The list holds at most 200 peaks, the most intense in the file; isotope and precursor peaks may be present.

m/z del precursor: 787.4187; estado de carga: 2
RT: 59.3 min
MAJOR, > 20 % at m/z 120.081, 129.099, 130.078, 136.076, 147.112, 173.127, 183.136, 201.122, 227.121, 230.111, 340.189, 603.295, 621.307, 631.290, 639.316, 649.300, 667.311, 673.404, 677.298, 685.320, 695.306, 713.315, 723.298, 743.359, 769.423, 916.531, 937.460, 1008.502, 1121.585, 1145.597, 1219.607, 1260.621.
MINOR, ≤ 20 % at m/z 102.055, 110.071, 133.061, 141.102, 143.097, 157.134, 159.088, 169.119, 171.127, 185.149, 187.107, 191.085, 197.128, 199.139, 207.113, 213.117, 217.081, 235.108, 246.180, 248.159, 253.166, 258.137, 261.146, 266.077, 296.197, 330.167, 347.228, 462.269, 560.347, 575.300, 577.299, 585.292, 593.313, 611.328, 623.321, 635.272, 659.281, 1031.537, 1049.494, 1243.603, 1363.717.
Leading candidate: LSLDNDGWINSIVK (90%)
Modified residues: none
Molecular formula: C70H112N18O23
Error: +5.1 ppm
Intensity explained: 15%
Order not shown by the fragments: L1-S2, G7-I9, N10-I12
Fragment annotation: 147.112 -> y1 +K; 246.180 -> y2 +V; 560.347 -> y5 +NSI; 916.531 -> y8 +GWI; 1031.537 -> y9 +D; 1145.597 -> y10 +N; 1260.621 -> y11 +D; 201.122 -> b2 +LS; 1243.603 -> y11-17; 296.197 -> b3-18; 173.127 -> a2
Probably mixed in: IPELLASGMVDSLTK, 2+, precursor 787.43. Ions: 248.159 -> y2; 340.189 -> b3; 937.460 -> y9; 1008.502 -> y10; 1121.585 -> y11; 1363.717 -> y13

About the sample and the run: The proteins underwent trypsin digestion.